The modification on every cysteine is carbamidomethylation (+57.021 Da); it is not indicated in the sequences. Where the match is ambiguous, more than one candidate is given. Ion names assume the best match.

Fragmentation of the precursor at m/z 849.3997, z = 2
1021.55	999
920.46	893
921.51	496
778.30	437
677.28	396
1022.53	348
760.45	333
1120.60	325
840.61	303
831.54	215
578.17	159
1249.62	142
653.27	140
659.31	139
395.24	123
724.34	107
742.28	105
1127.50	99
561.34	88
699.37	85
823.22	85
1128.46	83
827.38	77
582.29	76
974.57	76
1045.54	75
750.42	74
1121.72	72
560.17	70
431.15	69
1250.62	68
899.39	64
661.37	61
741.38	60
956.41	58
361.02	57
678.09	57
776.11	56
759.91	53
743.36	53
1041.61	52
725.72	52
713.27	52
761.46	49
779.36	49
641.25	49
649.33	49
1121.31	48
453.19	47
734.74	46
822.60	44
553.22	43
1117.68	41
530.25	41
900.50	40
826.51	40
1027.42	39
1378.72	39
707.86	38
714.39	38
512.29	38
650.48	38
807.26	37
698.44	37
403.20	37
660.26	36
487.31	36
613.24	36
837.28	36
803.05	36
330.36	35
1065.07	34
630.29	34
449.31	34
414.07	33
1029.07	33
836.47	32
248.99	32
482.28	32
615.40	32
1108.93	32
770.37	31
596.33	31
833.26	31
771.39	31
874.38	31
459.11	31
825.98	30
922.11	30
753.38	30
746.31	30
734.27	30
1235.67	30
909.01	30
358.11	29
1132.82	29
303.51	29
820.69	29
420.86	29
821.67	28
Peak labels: [(453.19, "y3 +YDR"), (582.29, "y4 +E"), (653.27, "y5 +A"), (724.34, "y6 +A"), (823.22, "y7 +V"), (920.46, "y8 +P"), (1021.55, "y9 +T"), (1120.60, "y10 +V"), (1249.62, "y11 +E"), (1378.72, "y12 +E"), (449.31, "b4"), (578.17, "b5 +E"), (677.28, "b6 +V"), (778.30, "b7 +T"), (974.57, "b9 +PV"), (1045.54, "b10 +A"), (431.15, "b4-H2O"), (560.17, "b5-H2O"), (659.31, "b6-H2O"), (760.45, "b7-H2O"), (956.41, "b9-H2O"), (1027.42, "b10-H2O"), (649.33, "a6"), (750.42, "a7"), (840.61, "p-H2O++"), (660.26, "b6-H2O isotope"), (678.09, "b6 isotope"), (761.46, "b7-H2O isotope"), (779.36, "b7 isotope"), (921.51, "y8 isotope"), (1022.53, "y9 isotope"), (1250.62, "y11 isotope")]
Rank 1: FTAEEVTPVAAEYDR
Match probability: 99%
Calculated mass: 1696.7944 Da; Error: -5.6 ppm; Explained intensity: 66%; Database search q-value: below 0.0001; Protein's organism: Prymnesium parvum; Residues whose order the peaks leave open: F1-A3, Y13-R15

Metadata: Species of origin: Prymnesium parvum. Experimental condition: strain: 12B1; material: lyophilized cell pellet; extract: tryptic peptides (urea/SDS lysate). Protease used: trypsin. How were the spectra acquired? On Orbitrap Fusion, using CID. Fragment masses are of low resolution, good to about 0.5 m/z.